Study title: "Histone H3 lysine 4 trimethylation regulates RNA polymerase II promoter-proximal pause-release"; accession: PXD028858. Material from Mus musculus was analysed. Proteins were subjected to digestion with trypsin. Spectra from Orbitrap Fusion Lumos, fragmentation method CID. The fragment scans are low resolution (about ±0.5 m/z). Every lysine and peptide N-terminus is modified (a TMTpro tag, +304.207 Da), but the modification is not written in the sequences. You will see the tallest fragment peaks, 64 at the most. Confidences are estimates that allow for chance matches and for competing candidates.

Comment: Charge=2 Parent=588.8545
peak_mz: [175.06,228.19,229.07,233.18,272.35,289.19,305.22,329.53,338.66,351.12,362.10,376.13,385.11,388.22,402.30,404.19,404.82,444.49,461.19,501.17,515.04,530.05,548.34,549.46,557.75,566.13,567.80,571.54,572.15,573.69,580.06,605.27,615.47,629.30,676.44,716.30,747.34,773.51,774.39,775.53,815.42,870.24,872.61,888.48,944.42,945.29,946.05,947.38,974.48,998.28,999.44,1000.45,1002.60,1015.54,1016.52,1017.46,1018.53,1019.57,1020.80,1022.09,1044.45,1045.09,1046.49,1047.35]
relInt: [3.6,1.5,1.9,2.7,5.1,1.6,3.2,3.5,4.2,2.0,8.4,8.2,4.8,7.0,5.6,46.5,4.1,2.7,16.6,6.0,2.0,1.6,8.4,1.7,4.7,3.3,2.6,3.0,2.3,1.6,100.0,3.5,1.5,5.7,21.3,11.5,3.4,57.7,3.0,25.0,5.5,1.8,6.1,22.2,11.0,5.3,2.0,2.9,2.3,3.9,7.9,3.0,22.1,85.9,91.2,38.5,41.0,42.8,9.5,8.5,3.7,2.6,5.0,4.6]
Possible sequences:
1. GVSQVLNR (high)
Precursor error: -0.2 ppm
Bonds covered: 7 of 7
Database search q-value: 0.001
Protein: DNA-directed RNA polymerase II subunit RPB2 (Polr2b, Q8CFI7)
Location: 465-472
Neutral mass: 1175.694 Da
Peptide ends: one end was not made by the enzyme
Order not fixed by the main ion series: none
Fragment assignments: 175.06 y1; 289.19 y2; 362.10 b1; 385.11 y3-NH3; 402.30 y3; 461.19 b2; 501.17 y4; 548.34 b3; 549.46 b3 13C; 580.06 precursor-H2O^2; 629.30 y5; 676.44 b4; 716.30 y6; 775.53 b5; 815.42 y7; 888.48 b6; 1002.60 b7